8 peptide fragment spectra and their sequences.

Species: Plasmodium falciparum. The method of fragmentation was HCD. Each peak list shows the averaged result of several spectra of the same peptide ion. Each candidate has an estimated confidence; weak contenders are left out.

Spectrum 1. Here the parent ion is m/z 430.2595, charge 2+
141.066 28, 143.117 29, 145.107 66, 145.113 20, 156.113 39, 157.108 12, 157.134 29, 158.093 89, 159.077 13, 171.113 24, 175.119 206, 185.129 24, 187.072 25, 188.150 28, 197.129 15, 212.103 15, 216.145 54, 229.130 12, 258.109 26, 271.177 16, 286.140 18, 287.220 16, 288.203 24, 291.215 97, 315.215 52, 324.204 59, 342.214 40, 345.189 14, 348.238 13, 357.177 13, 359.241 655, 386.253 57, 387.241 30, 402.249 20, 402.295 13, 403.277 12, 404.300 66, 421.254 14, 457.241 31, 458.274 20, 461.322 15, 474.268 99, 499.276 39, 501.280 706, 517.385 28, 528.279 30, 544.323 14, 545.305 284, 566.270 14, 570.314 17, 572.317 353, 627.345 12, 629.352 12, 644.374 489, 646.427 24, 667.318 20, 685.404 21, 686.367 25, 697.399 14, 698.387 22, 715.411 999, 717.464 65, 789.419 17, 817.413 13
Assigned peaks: 175.119 -> y1, 288.203 -> y2, 359.241 -> y3, 474.268 -> y4, 545.305 -> y5, 644.374 -> y6, 216.145 -> b1, 315.215 -> b2, 386.253 -> b3, 501.280 -> b4, 572.317 -> b5, 685.404 -> b6, 157.108 -> y1-H2O, 158.093 -> y1-NH3, 271.177 -> y2-NH3, 342.214 -> y3-NH3, 457.241 -> y4-NH3, 528.279 -> y5-NH3, 627.345 -> y6-NH3, 188.150 -> a1, 287.220 -> a2, 544.323 -> a5, 421.254 -> parent-H2O++, 143.117 -> VA-CO internal, 157.134 -> AI-CO internal, 159.077 -> AD-CO internal, 171.113 -> VA internal, 185.129 -> AI internal, 187.072 -> AD internal, 258.109 -> ADA internal, 286.140 -> VAD internal, 357.177 -> VADA internal, 145.107 -> cleaved tag
Best hit: (itraq4)-AVADAIR (prob. 99%)
Chemical formula: C34[13C]3H66N11[15N]O11
Monoisotopic mass: 858.5045 Da
Matched intensity: 67%

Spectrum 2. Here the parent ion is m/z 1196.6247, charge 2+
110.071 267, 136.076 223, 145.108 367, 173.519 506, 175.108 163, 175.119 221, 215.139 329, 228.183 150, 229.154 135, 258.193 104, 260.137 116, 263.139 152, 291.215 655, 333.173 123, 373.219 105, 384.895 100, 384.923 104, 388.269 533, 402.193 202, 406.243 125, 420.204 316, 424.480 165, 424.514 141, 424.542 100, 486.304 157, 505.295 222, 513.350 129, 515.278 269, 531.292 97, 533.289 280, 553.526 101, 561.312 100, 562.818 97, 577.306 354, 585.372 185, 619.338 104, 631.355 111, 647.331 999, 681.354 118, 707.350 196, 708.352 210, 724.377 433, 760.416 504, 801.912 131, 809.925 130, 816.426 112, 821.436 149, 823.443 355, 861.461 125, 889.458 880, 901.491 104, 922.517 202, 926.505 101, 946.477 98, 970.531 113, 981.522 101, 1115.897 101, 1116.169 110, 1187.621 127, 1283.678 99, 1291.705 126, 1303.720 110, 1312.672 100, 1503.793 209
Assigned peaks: 291.215 -> y1, 406.243 -> y2, 577.306 -> y4, 724.377 -> y5, 823.443 -> y6, 922.517 -> y7, 1291.705 -> y11, 1503.793 -> y13, 333.173 -> b2, 420.204 -> b3, 533.289 -> b4, 647.331 -> b5, 760.416 -> b6, 889.458 -> b7, 707.350 -> y5-NH3, 402.193 -> b3-H2O, 515.278 -> b4-H2O, 505.295 -> a4, 619.338 -> a5, 861.461 -> a7, 1187.621 -> parent-H2O++, 145.108 -> cleaved tag
Best hit: (itraq4)-GMSLNLEPDNVGVVVFGNDK(itraq4) (prob. 99%)
Chemical formula: C99[13C]6H170N26[15N]2O33S
Monoisotopic mass: 2391.2348 Da
Matched intensity: 53%

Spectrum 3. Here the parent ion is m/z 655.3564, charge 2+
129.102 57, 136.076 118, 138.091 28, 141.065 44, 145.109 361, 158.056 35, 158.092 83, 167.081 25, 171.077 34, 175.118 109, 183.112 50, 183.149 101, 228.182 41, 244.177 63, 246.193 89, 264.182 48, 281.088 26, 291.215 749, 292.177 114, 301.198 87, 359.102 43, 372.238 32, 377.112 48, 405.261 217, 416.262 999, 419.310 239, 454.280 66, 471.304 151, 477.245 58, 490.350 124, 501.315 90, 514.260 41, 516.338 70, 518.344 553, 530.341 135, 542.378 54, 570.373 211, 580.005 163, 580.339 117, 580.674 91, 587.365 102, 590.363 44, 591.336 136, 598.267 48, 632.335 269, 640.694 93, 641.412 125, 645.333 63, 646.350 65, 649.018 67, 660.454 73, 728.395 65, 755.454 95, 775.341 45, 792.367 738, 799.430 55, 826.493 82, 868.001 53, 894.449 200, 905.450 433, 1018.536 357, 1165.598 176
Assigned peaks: 175.118 -> y1, 416.262 -> y4, 632.335 -> y6, 792.367 -> y7, 905.450 -> y8, 1018.536 -> y9, 292.177 -> b1, 405.261 -> b2, 518.344 -> b3, 894.449 -> b6, 158.092 -> y1-NH3, 514.260 -> y5-NH3, 775.341 -> y7-NH3, 264.182 -> a1, 490.350 -> a3, 646.350 -> parent-H2O++, 359.102 -> C(cam)TD-H2O internal, 377.112 -> C(cam)TD internal, 145.109 -> cleaved tag
Best hit: (itraq4)-FLIC(cam)TDVAAR (prob. 99%)
Chemical formula: C55[13C]3H96N15[15N]O16S
Monoisotopic mass: 1308.6982 Da
Matched intensity: 53%

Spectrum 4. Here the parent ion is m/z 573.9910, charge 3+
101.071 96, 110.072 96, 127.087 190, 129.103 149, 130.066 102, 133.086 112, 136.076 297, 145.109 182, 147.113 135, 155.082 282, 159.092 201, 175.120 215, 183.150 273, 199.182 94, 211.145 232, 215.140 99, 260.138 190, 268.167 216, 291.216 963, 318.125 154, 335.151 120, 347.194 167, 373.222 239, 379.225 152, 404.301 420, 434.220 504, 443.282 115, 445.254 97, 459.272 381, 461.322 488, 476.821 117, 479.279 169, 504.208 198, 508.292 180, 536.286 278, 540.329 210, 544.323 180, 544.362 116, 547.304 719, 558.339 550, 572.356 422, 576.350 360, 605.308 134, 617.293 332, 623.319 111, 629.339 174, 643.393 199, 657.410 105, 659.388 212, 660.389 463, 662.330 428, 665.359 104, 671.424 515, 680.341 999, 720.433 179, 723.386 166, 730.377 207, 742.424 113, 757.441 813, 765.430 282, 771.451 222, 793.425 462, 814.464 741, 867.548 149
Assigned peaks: 175.120 -> y1, 335.151 -> y2, 434.220 -> y3, 547.304 -> y4, 660.389 -> y5, 757.441 -> y6, 379.225 -> y6++, 814.464 -> y7, 260.138 -> b1, 373.222 -> b2, 536.286 -> b3, 623.319 -> b4, 680.341 -> b5, 793.425 -> b6, 318.125 -> y2-NH3, 605.308 -> b4-H2O, 662.330 -> b5-H2O, 508.292 -> a3, 765.430 -> a6, 127.087 -> GP-CO internal, 155.082 -> GP internal, 183.150 -> PL-CO internal, 211.145 -> PL internal, 268.167 -> IGP internal, 136.076 -> imm. Y, 145.109 -> cleaved tag
Best hit: (itraq4)-DLYSGLIGPLIVC(cam)R (prob. 99%)
Chemical formula: C75[13C]3H130N19[15N]O21S
Monoisotopic mass: 1718.9511 Da
Matched intensity: 50%

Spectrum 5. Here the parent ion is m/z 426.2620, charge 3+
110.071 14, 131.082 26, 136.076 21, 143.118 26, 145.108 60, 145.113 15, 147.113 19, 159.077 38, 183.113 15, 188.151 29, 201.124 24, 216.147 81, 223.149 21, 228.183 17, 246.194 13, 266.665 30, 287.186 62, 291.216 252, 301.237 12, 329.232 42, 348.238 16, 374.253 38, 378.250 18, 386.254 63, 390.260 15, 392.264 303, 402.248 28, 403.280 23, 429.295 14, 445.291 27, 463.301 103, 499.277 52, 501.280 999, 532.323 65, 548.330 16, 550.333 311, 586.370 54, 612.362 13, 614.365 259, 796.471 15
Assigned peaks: 291.216 -> y1, 392.264 -> y2, 463.301 -> y3, 550.333 -> y4, 216.147 -> b1, 329.232 -> b2, 386.254 -> b3, 501.280 -> b4, 614.365 -> b5, 374.253 -> y2-H2O, 445.291 -> y3-H2O, 223.149 -> y3-H2O++, 532.323 -> y4-H2O, 266.665 -> y4-H2O++, 796.471 -> b7-H2O, 188.151 -> a1, 301.237 -> a2, 586.370 -> a5, 131.082 -> SA-CO internal, 159.077 -> SA internal, 183.113 -> IS-H2O internal, 201.124 -> IS internal, 145.108 -> cleaved tag
Best hit: (itraq4)-ALGDLISATK(itraq4) (prob. 99%)
Chemical formula: C51[13C]6H101N13[15N]2O17
Monoisotopic mass: 1275.7642 Da
Matched intensity: 88%

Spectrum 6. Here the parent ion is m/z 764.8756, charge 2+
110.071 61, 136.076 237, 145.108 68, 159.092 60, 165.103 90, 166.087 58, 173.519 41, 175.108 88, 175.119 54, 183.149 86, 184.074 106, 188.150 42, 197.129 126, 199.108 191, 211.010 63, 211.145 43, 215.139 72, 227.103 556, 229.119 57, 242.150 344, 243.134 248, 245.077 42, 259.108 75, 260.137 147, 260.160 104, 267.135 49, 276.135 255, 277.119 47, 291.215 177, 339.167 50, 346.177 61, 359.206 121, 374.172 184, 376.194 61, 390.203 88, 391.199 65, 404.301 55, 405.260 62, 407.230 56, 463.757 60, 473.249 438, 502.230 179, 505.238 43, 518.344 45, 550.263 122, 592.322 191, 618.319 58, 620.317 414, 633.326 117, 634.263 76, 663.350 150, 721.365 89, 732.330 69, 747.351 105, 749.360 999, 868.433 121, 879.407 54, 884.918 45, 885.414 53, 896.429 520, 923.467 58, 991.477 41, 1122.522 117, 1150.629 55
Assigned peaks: 260.160 -> y2, 407.230 -> y3, 633.326 -> y5, 260.137 -> b1, 359.206 -> b2, 473.249 -> b3, 620.317 -> b4, 749.360 -> b5, 896.429 -> b6, 1122.522 -> b8, 242.150 -> y2-H2O, 243.134 -> y2-NH3, 390.203 -> y3-NH3, 732.330 -> b5-NH3, 879.407 -> b6-NH3, 592.322 -> a4, 721.365 -> a5, 868.433 -> a6, 199.108 -> PE-CO internal, 227.103 -> PE internal, 259.108 -> FE-H2O internal, 276.135 -> FQ internal, 277.119 -> FE internal, 374.172 -> EFP internal, 502.230 -> PEFQ internal, 145.108 -> cleaved tag
Best hit: (itraq4)-DVNFEFPEFQL (prob. 99%)
Chemical formula: C70[13C]3H101N14[15N]O21
Monoisotopic mass: 1527.7367 Da
Matched intensity: 67%

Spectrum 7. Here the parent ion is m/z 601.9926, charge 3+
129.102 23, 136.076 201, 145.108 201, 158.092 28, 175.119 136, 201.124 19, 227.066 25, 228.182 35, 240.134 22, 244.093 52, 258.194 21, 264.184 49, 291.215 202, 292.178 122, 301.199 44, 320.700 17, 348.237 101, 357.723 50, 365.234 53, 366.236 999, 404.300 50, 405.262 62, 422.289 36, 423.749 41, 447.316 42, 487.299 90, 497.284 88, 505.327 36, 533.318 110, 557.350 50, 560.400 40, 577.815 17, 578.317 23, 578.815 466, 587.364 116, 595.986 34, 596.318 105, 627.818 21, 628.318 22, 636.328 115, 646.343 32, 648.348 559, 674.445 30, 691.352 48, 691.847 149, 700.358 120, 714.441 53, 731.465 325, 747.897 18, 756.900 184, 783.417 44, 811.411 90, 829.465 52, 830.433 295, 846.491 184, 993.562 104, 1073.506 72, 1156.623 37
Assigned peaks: 175.119 -> y1, 447.316 -> y2, 560.400 -> y3, 674.445 -> y4, 731.465 -> y5, 366.236 -> y5++, 846.491 -> y6, 423.749 -> y6++, 993.562 -> y7, 497.284 -> y7++, 1156.623 -> y8, 578.815 -> y8++, 636.328 -> y9++, 700.358 -> y10++, 756.900 -> y11++, 292.178 -> b1, 405.262 -> b2, 533.318 -> b3, 648.348 -> b4, 811.411 -> b5, 1073.506 -> b7, 158.092 -> y1-NH3, 714.441 -> y5-NH3, 357.723 -> y5-NH3++, 829.465 -> y6-NH3, 627.818 -> y9-NH3++, 691.352 -> y10-H2O++, 691.847 -> y10-NH3++, 747.897 -> y11-H2O++, 264.184 -> a1, 505.327 -> a3, 783.417 -> a5, 595.986 -> parent-H2O+++, 596.318 -> parent-NH3+++, 244.093 -> QD internal, 557.350 -> GNLK(itraq4) internal, 136.076 -> imm. Y, 145.108 -> cleaved tag, 628.318 -> y9-NH3++ 13C
Best hit: (itraq4)-FLQDYFDGNLK(itraq4)R (prob. 99%)
Chemical formula: C78[13C]6H126N20[15N]2O22
Monoisotopic mass: 1802.9559 Da
Matched intensity: 81%

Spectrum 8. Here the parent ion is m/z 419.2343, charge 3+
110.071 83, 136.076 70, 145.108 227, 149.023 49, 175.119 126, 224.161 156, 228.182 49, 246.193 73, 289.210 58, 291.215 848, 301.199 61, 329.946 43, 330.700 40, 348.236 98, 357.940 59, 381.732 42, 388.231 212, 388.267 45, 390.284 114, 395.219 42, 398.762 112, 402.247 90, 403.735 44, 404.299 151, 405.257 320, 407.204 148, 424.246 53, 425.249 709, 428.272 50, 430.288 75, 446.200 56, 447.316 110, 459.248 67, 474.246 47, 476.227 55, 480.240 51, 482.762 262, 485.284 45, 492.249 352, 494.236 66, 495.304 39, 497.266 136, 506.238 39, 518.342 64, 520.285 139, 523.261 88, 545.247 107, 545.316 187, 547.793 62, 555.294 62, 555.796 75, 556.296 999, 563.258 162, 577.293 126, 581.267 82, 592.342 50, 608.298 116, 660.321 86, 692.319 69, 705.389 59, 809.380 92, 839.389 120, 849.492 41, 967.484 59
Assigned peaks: 291.215 -> y1, 447.316 -> y2, 224.161 -> y2++, 381.732 -> y5++, 849.492 -> y6, 425.249 -> y6++, 482.762 -> y7++, 407.204 -> b2, 494.236 -> b3, 581.267 -> b4, 809.380 -> b6, 430.288 -> y2-NH3, 545.316 -> y3-NH3, 476.227 -> b3-H2O, 563.258 -> b4-H2O, 145.108 -> cleaved tag
Best hit: (itraq4)-FDSSLDRK(itraq4) (prob. 99%)
Chemical formula: C49[13C]6H90N14[15N]2O17
Monoisotopic mass: 1254.6812 Da
Matched intensity: 39%